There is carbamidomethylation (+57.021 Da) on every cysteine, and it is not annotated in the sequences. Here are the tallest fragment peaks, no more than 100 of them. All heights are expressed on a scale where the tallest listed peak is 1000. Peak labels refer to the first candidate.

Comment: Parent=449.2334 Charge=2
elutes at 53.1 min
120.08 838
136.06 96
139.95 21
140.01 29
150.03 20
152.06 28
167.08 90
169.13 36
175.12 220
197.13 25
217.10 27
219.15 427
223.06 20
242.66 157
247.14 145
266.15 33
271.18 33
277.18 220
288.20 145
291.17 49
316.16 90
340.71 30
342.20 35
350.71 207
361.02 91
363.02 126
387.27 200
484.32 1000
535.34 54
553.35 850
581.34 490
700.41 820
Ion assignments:
  175.12 y(1) +R
  288.20 y(2) +I
  387.27 y(3) +V
  484.32 y(4) +P
  242.66 y(4)++
  247.14 b(2) +VF
  271.18 y(2)-NH3
  553.35 y(5)-H3PO4
  277.18 y(5)-H3PO4++
  700.41 y(6)-H3PO4
  350.71 y(6)-H3PO4++
  316.16 b(3)-H3PO4
  219.15 a(2)
  169.13 PV-CO internal
  197.13 PV internal
  120.08 immonium F
What it could be:
1) VFS(+79.97)PVIR - 99%
Modified residues: phosphorylation on S3 | Molecular formula: C39H65N10O12P | Mass error: +0.2 ppm | Matched intensity: 81% | Backbone bonds with an ion: 5 of 6 | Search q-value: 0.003 | Order not shown by the fragments: V1-F2

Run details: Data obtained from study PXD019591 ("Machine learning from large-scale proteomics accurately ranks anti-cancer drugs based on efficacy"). This sample is of Homo sapiens origin. Experimental condition: material: cancer cell line. Digestion enzyme: trypsin. These spectra were measured on Q Exactive Plus.